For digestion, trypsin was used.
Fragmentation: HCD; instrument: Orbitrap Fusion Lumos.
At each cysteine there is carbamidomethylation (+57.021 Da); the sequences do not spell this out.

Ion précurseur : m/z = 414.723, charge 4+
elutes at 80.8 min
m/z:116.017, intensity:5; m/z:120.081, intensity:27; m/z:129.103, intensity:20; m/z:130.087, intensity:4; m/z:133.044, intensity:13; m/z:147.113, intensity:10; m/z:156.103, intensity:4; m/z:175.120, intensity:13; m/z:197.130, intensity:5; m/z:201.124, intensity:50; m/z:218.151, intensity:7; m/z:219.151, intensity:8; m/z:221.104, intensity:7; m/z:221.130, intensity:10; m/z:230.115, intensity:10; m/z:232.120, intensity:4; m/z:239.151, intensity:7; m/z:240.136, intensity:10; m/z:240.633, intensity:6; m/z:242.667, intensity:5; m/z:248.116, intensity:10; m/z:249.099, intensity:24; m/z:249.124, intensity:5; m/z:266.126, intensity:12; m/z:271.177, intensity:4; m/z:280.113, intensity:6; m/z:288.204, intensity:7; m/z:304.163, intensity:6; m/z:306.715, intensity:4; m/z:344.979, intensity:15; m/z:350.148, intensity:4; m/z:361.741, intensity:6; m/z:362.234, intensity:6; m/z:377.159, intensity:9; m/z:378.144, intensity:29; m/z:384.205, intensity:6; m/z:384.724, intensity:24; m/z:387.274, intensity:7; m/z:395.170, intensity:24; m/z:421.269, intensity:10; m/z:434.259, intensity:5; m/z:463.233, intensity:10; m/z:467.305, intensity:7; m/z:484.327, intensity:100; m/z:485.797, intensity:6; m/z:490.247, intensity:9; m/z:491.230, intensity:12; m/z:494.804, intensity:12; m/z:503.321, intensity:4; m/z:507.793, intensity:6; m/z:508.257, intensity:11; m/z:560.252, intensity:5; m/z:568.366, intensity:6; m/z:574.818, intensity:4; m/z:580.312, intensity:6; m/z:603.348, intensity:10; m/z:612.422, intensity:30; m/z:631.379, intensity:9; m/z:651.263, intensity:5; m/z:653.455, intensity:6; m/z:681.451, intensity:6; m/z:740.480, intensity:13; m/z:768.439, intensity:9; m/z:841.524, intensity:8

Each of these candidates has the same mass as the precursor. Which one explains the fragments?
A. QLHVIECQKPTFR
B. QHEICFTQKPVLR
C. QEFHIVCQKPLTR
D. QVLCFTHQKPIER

QHEICFTQKPVLR, candidate B. b and y ions with a match: 1 for A, 15 for B, 1 for C and 2 for D.

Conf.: firm
Labelled peaks: 175.120 [y1] | 288.204 [y2] | 387.274 [y3] | 484.327 [y4] | 242.667 [y4++] | 612.422 [y5] | 306.715 [y5++] | 740.480 [y6] | 841.524 [y7] | 421.269 [y7++] | 494.804 [y8++] | 574.818 [y9++] | 266.126 [b2] | 395.170 [b3] | 508.257 [b4] | 271.177 [y2-NH3] | 467.305 [y4-NH3] | 362.234 [y6-NH3++] | 485.797 [y8-H2O++] | 248.116 [b2-H2O] | 249.099 [b2-NH3] | 377.159 [b3-H2O] | 378.144 [b3-NH3] | 490.247 [b4-H2O] | 491.230 [b4-NH3] | 651.263 [b5-NH3] | 197.130 [internal PV] | 221.130 [internal FT-CO] | 230.115 [internal TQ] | 249.124 [internal FT] | 120.081 [immonium F] | 133.044 [immonium C(cam)]